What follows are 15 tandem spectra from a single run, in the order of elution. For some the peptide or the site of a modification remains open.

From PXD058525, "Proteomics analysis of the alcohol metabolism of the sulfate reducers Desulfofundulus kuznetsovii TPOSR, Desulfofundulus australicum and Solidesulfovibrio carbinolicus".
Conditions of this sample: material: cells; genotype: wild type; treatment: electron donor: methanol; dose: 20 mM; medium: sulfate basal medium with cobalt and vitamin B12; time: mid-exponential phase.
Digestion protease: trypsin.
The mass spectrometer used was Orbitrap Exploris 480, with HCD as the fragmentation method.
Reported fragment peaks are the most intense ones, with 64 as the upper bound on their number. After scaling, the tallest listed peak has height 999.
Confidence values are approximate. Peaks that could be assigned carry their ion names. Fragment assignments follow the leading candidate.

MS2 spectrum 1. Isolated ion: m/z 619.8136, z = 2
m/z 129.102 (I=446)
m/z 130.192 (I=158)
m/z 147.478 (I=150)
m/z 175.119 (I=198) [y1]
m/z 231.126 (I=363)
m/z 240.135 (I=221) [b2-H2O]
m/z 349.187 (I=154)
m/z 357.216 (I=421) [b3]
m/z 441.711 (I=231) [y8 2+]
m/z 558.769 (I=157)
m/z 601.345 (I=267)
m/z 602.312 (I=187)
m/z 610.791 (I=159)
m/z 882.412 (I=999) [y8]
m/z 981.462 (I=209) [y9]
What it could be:
1. EKVPTDAHADR	80%

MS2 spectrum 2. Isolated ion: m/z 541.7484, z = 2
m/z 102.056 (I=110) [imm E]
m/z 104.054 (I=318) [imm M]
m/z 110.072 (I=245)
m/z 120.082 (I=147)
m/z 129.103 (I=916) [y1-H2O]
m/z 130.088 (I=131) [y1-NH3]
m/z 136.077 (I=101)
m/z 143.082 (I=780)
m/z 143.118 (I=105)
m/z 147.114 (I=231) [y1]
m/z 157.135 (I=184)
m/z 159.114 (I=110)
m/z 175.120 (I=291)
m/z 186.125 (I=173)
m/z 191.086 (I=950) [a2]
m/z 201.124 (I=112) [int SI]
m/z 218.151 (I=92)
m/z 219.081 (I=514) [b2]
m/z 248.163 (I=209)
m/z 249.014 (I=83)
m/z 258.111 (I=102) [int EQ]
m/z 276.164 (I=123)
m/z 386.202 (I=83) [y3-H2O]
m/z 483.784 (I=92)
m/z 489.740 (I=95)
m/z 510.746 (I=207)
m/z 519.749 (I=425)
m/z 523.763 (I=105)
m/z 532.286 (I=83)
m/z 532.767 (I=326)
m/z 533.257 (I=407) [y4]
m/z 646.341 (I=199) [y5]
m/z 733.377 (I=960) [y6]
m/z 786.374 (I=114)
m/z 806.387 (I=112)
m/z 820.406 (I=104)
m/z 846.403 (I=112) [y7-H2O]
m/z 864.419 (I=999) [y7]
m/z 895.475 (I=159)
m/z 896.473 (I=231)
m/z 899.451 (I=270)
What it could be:
1. SMMSIEQEK	95%

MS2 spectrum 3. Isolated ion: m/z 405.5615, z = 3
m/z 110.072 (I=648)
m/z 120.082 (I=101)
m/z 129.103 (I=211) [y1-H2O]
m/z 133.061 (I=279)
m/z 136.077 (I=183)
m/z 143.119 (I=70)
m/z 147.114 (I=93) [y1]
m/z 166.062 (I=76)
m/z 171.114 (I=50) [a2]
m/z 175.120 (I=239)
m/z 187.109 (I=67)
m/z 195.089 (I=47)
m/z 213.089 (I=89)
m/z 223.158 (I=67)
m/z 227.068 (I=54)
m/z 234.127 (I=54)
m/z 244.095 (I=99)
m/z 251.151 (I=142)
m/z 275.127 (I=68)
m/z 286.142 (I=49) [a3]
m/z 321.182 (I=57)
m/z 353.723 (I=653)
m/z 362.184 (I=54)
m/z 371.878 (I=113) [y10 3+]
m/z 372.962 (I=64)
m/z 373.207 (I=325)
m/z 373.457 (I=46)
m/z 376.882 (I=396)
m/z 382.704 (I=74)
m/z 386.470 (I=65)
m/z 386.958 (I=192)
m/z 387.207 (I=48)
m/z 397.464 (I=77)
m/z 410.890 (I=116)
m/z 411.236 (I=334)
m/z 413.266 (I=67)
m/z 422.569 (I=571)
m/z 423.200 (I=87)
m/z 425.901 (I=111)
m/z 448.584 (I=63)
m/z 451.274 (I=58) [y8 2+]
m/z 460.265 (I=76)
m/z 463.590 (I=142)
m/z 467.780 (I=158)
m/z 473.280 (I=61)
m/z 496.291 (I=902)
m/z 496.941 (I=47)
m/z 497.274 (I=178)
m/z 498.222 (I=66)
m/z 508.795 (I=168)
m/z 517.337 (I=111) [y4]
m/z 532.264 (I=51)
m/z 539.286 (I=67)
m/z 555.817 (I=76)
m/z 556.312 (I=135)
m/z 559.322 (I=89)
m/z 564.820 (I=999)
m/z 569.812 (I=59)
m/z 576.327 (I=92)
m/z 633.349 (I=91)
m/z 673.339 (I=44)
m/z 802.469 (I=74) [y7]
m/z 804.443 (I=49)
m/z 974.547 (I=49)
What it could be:
1. TPDVGEVLEKK	55%

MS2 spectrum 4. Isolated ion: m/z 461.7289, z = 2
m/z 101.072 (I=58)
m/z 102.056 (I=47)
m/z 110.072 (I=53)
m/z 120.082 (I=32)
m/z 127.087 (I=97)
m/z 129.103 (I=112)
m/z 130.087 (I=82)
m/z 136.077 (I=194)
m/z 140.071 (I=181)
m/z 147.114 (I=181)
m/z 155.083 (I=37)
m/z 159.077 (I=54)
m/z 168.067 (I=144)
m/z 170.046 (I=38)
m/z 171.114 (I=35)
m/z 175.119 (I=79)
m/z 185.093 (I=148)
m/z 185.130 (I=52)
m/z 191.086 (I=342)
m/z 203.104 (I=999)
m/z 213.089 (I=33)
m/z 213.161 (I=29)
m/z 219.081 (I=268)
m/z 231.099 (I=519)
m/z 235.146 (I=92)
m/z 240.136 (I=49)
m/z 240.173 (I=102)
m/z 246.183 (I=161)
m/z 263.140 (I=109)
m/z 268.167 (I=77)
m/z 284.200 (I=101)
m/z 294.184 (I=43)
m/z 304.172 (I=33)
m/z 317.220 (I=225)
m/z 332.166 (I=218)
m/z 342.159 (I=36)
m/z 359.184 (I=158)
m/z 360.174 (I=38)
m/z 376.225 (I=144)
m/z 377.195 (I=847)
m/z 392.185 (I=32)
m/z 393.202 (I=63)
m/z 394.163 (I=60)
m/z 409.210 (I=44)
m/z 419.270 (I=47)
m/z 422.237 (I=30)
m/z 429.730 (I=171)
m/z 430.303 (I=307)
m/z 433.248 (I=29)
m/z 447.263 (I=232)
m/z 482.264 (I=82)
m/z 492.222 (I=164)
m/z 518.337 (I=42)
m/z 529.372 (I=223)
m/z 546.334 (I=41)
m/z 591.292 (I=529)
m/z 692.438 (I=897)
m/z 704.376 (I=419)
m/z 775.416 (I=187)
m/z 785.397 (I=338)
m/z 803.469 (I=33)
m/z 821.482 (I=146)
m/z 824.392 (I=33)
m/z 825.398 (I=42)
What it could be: no confident match
A peptide near this m/z would explain some peaks: TEYVLAVK [z=2] - 147.11 [y1], 231.10 [b2], 246.18 [y2], 317.22 [y3], 394.16 [b3], 430.30 [y4], 529.37 [y5], 692.44 [y6], 821.48 [y7]

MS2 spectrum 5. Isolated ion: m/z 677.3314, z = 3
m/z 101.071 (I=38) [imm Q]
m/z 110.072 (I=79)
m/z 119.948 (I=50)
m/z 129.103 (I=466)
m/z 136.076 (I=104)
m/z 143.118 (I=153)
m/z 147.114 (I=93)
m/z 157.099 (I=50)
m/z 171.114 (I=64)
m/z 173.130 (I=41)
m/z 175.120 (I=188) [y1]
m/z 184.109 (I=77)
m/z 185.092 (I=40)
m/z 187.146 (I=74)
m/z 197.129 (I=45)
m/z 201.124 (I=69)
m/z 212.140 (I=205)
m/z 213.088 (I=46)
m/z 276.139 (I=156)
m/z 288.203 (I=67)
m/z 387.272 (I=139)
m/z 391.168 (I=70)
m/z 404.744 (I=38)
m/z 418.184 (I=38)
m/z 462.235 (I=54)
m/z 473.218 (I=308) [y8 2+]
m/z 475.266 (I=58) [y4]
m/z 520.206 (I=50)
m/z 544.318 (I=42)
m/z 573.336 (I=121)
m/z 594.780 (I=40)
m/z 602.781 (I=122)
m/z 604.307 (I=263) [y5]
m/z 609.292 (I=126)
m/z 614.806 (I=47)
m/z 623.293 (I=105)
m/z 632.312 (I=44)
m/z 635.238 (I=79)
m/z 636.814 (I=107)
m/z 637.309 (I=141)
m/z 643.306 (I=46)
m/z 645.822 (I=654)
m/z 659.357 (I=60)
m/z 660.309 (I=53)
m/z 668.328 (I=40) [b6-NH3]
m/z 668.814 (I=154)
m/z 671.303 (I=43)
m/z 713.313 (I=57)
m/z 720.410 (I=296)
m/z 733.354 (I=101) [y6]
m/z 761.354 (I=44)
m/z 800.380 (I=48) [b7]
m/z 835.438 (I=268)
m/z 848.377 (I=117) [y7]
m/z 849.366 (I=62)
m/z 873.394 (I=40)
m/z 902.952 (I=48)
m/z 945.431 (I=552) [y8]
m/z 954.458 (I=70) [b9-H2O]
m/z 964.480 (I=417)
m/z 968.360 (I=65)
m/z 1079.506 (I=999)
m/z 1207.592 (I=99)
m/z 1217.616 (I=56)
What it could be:
1. IQSQVEDATLPDEESVNR	90%
Another precursor seems to contribute: M[Oxidation]KDEDFADVIR [z=2] - 276.14 [b2], 288.20 [y2], 387.27 [y3], 391.17 [b3], 520.21 [b4], 573.34 [y5], 635.24 [b5], 720.41 [y6], 835.44 [y7], 964.48 [y8], 1079.51 [y9], 1207.59 [y10]

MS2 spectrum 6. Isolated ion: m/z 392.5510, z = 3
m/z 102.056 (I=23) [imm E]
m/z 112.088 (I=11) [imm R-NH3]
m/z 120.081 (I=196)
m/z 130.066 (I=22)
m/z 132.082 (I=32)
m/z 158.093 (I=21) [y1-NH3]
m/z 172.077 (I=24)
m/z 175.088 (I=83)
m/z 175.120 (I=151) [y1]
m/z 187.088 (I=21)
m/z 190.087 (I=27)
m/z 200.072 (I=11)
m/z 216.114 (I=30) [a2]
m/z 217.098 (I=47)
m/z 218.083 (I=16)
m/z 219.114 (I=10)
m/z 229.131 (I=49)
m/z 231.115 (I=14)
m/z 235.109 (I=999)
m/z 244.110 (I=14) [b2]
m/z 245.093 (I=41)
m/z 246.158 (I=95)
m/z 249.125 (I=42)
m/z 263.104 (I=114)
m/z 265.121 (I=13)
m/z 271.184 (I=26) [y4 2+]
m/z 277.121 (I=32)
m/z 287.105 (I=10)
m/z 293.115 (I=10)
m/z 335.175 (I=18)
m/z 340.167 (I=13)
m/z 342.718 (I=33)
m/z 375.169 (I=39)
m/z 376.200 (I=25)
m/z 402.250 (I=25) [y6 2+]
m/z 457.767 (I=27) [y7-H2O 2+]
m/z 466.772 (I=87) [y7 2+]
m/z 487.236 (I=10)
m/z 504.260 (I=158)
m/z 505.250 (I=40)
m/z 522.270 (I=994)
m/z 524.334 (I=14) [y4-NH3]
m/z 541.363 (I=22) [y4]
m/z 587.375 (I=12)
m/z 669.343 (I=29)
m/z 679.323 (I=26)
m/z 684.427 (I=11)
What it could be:
1. GWEYVPLRR	75%

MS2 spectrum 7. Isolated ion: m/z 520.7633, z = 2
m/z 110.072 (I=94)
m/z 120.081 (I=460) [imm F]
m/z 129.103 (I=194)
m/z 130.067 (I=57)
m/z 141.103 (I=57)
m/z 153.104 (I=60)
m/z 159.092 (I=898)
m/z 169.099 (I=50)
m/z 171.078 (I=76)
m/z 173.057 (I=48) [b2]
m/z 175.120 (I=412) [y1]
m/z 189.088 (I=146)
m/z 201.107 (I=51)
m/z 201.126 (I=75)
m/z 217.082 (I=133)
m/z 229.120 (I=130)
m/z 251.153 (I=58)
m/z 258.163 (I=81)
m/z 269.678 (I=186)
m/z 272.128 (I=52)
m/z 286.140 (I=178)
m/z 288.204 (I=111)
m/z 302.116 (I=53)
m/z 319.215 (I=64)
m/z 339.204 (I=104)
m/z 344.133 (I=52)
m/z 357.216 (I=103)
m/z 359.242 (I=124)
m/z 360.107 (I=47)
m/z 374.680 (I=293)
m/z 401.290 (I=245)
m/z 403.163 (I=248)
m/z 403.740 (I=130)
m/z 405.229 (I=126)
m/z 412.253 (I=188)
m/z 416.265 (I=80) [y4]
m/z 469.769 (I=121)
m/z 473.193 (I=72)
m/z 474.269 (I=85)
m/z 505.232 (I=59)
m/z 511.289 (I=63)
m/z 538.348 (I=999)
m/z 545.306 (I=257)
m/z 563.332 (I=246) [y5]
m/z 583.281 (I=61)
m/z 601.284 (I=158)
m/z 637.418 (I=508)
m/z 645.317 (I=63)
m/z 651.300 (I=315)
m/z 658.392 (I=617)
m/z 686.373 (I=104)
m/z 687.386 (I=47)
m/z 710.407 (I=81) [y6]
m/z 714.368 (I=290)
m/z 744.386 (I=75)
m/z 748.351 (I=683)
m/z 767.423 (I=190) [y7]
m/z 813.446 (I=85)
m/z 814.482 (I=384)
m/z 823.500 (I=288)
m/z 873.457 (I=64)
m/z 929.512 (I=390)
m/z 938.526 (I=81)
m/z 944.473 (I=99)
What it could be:
1. DGTGFFAAVR	90%
Another precursor seems to contribute: TDWVHLLR [z=2] - 217.08 [b2], 288.20 [y2], 401.29 [y3], 403.16 [b3], 538.35 [y4], 637.42 [y5], 823.50 [y6], 938.53 [y7]

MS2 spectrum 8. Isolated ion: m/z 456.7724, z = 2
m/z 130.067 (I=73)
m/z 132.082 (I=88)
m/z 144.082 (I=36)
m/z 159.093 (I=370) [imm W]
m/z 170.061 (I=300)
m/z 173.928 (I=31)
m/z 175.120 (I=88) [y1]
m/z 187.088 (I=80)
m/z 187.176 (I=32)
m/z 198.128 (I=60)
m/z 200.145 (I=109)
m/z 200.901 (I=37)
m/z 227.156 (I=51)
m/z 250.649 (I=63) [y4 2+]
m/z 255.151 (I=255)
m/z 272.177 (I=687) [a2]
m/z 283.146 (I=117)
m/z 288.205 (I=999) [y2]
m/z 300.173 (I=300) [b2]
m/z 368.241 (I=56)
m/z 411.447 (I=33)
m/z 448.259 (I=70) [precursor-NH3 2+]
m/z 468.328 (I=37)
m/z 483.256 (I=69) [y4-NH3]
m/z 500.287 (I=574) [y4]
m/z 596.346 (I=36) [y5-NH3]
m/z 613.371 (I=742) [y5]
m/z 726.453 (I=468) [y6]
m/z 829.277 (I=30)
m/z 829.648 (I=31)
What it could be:
1. WLLPDIR	90%

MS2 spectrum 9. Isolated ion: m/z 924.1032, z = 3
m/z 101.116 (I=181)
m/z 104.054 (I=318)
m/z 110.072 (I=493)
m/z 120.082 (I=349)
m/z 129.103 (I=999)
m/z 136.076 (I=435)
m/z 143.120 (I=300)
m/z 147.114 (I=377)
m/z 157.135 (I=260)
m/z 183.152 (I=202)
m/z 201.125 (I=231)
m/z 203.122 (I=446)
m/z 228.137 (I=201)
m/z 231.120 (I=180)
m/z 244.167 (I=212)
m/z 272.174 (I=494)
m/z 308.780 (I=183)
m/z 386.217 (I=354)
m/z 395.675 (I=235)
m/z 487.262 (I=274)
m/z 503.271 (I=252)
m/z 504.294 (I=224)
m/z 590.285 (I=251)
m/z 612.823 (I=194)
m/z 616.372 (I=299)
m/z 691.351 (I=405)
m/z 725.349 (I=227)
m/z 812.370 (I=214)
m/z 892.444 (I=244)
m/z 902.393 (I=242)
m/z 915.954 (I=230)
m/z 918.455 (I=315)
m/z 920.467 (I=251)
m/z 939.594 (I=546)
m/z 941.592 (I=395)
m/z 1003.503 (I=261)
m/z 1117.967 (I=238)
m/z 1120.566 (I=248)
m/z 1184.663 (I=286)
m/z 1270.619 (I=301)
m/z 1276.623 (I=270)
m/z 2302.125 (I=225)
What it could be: not identified

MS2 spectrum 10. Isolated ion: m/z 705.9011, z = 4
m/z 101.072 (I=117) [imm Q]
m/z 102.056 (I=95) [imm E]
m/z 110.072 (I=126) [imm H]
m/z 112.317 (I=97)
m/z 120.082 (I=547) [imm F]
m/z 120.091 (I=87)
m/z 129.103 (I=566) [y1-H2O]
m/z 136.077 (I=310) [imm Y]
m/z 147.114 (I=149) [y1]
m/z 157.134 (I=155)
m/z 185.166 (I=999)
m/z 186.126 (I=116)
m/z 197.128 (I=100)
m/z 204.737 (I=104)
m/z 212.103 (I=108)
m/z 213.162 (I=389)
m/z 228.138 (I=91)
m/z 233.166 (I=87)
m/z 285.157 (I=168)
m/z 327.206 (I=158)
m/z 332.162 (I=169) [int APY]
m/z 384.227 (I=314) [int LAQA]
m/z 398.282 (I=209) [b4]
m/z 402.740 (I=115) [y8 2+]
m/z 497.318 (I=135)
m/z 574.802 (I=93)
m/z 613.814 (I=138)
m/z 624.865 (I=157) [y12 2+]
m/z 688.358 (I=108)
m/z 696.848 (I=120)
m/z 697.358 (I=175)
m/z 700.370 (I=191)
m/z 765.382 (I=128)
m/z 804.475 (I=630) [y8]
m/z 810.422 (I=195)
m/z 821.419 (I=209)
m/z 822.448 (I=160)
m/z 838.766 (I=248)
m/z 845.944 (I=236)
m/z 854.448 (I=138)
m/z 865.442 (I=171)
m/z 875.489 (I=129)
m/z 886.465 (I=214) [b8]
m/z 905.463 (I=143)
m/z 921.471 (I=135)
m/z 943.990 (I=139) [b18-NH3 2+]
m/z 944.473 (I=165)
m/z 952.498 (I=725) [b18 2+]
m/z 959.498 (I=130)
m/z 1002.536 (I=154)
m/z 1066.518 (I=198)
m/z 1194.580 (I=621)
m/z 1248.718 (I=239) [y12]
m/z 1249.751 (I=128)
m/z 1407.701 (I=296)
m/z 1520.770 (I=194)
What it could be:
1. KVAVPFDEVGFLAQAPYALPPAHGVVK	60%
Another precursor seems to contribute: IVGGVAVINVGAATETEMKEK [z=3] - 213.16 [b2], 327.21 [b4], 765.38 [y6], 1066.52 [y9], 1194.58 [y11], 1520.77 [y14]

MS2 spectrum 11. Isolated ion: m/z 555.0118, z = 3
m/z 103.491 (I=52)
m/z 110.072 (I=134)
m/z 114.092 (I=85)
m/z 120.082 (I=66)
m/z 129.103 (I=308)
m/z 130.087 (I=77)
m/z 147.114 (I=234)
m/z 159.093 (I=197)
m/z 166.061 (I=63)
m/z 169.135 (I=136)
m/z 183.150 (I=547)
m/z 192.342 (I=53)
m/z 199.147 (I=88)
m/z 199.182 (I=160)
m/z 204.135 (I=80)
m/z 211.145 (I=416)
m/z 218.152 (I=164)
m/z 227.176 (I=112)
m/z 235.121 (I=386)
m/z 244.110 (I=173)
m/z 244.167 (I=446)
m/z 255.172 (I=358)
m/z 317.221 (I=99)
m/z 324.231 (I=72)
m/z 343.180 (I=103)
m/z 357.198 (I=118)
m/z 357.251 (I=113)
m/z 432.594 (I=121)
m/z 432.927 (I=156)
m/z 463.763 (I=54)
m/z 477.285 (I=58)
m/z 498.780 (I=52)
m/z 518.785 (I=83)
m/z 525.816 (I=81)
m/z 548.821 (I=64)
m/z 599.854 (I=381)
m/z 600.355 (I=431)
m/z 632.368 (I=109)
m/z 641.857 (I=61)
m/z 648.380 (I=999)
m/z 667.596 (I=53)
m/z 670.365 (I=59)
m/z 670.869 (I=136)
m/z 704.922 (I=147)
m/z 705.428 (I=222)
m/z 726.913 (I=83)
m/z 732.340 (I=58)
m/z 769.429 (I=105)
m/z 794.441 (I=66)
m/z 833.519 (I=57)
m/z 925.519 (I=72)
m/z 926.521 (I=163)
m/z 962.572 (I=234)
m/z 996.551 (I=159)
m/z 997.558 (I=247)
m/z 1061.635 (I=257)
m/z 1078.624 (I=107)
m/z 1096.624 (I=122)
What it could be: unassigned

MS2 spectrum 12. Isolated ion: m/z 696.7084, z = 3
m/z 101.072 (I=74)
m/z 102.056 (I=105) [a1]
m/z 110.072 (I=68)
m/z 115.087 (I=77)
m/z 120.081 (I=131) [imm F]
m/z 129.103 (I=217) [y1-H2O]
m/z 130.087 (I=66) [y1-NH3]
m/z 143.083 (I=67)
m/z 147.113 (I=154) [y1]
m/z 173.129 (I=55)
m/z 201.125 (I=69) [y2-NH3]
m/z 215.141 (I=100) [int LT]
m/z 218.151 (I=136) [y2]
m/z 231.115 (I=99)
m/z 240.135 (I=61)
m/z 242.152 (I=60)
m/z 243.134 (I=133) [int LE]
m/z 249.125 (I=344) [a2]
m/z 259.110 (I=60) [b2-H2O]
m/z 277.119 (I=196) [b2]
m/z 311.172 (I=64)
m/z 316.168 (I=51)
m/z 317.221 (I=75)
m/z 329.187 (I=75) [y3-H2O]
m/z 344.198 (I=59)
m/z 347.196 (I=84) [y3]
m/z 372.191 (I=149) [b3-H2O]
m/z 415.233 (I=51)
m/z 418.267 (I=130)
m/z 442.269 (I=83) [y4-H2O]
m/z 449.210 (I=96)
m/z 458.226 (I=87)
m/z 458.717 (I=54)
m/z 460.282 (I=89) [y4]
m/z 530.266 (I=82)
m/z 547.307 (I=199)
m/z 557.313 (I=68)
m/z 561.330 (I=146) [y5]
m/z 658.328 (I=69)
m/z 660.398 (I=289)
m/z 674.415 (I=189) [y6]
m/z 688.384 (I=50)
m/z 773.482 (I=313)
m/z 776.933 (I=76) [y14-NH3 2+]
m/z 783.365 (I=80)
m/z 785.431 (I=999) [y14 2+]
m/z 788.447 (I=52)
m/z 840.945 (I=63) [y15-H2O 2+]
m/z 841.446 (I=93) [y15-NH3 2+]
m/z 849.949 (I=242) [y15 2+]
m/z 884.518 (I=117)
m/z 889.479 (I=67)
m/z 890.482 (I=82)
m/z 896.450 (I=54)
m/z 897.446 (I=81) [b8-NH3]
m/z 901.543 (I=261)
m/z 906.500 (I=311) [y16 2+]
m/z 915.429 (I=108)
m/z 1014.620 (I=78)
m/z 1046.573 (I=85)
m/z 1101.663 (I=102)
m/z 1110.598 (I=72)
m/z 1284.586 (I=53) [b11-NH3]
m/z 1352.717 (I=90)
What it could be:
1. EFLEPARAEEEILTLEAK	99%
Another precursor seems to contribute: AAPAFVDQSTSIQLLETGIK [z=3] - 143.08 [b2], 240.14 [b3], 311.17 [b4], 317.22 [y3], 418.27 [y4], 557.31 [b6], 660.40 [y6], 773.48 [y7], 901.54 [y8], 1014.62 [y9], 1101.66 [y10]

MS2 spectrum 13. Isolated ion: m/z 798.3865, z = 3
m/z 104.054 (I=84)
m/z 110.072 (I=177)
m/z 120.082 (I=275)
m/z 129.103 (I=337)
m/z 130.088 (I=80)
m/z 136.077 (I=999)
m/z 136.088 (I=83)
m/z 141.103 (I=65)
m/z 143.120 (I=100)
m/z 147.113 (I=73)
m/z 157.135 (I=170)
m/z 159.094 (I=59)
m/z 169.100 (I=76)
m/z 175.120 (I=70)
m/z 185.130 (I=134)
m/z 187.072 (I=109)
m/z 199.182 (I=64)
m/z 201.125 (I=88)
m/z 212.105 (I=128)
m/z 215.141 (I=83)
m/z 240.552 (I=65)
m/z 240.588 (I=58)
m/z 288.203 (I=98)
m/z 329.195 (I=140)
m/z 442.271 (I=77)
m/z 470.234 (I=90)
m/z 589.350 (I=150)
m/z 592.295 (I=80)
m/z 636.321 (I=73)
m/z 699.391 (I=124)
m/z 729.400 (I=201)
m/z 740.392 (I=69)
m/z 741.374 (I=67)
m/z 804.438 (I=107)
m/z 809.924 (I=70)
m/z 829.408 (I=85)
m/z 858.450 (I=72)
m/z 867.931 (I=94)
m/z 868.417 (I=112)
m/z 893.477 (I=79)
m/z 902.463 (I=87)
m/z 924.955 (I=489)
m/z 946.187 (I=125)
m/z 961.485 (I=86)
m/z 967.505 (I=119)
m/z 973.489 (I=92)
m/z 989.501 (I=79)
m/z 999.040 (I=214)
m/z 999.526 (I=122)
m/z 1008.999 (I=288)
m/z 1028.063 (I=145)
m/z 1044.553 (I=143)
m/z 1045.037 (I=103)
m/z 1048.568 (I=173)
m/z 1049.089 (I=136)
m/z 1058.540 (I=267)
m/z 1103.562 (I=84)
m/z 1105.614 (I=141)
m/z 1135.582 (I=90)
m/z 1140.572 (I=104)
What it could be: no peptide assigned

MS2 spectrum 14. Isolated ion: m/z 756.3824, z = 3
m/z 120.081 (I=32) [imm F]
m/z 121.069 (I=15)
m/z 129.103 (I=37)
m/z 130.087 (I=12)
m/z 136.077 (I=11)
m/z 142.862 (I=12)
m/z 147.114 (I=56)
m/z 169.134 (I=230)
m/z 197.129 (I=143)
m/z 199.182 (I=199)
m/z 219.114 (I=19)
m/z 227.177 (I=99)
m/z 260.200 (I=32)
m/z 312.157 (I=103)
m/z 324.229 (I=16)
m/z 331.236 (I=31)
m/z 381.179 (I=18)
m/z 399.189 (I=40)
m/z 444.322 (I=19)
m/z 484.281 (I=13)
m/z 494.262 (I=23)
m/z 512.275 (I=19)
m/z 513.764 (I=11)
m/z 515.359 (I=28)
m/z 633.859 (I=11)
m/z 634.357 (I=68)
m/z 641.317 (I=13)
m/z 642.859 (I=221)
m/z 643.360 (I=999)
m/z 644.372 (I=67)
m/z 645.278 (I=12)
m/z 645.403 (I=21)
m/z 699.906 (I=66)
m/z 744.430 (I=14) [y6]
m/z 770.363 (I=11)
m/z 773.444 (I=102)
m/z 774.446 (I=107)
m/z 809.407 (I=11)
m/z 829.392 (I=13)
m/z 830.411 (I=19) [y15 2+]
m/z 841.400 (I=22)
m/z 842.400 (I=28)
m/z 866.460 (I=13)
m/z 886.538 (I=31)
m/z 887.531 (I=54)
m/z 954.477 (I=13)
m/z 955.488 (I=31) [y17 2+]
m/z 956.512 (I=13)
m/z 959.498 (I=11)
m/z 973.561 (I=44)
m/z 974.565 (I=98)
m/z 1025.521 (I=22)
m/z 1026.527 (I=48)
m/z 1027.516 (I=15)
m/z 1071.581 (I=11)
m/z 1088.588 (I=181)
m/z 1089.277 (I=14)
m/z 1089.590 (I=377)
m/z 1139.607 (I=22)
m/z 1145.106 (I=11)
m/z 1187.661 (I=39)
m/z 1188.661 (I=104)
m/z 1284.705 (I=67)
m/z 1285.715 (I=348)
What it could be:
1. EVELHEDDPAGAFLLVLDER	40%
2. QNANLQTAIAEAEQHGEMALK	10%
The evidence is split between these peptides.
Another precursor seems to contribute: ILPVDSIEEALALK [z=2] - 147.11 [y1], 227.18 [b2], 324.23 [b3], 331.24 [y3], 444.32 [y4], 515.36 [y5], 773.44 [y7], 973.56 [y9], 1088.59 [y10], 1284.71 [y12]

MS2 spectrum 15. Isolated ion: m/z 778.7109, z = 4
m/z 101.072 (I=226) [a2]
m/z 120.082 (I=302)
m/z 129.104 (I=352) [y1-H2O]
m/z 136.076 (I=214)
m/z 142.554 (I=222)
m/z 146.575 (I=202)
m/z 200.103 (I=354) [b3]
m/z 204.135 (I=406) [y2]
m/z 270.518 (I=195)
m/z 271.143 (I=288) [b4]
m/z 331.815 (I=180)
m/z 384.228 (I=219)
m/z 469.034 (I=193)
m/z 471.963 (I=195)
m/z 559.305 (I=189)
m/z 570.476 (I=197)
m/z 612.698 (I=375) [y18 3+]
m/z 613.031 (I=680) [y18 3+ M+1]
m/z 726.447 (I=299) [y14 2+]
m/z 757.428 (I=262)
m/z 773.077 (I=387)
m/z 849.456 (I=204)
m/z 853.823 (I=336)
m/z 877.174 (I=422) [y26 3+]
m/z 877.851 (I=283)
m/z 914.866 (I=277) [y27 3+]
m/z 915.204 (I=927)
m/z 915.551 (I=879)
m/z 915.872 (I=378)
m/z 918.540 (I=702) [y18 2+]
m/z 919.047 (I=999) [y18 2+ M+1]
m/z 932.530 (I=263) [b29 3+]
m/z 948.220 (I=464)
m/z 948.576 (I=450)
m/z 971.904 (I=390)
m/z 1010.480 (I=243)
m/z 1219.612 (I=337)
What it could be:
1. GAAAVLADRPLAGLPEGTPVLLVRDTVAALGK	90%